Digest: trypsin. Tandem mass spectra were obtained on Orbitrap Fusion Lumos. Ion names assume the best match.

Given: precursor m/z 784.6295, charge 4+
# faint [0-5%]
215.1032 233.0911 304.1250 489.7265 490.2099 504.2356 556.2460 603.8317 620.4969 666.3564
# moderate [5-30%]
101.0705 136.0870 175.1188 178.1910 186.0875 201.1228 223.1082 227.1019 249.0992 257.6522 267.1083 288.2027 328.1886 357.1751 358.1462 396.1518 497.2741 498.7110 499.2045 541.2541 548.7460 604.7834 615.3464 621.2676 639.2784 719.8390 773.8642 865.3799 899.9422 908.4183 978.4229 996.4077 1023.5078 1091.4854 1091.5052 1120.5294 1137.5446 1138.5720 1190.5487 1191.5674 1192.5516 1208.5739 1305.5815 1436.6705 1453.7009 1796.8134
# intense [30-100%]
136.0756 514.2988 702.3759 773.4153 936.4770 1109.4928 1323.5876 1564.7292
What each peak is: 175.1188 y1+; 288.2027 y2+; 514.2988 y4+; 257.6522 y4++; 615.3464 y5+; 702.3759 y6+; 773.4153 y7+; 936.4770 y8+; 1023.5078 y9+; 1137.5446 y10+; 267.1083 b2+; 396.1518 b3+; 639.2784 b5+; 996.4077 b8+; 498.7110 b8++; 1109.4928 b9+; 604.7834 b10++; 1323.5876 b11+; 1436.6705 b12+; 1564.7292 b13+; 497.2741 y4-NH3+; 1120.5294 y10-NH3+; 1191.5674 y11-NH3+; 249.0992 b2-H2O+; 621.2676 b5-H2O+; 1091.4854 b9-H2O+; 1190.5487 b10-H2O+; 1305.5815 b11-H2O+; 773.8642 b13-H2O++; 1796.8134 b15-H2O+; 1091.5052 b19-H2O++; 186.0875 int. AN; 201.1228 int. SL; 215.1032 int. VD; 227.1019 int. PE; 328.1886 int. LVD; 357.1751 int. DLQ; 101.0705 imm(Q); 136.0756 imm(Y)
Plausible peptides:
1. EHEKDPEMLVDLQYSLANSYASTPELR, 0.99
Modified residues: none; Elemental formula: C136H211N35O48S; Theoretical neutral mass: 3134.4866 Da; Explained intensity: 83%; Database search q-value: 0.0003; Observed mass: 3134.489 Da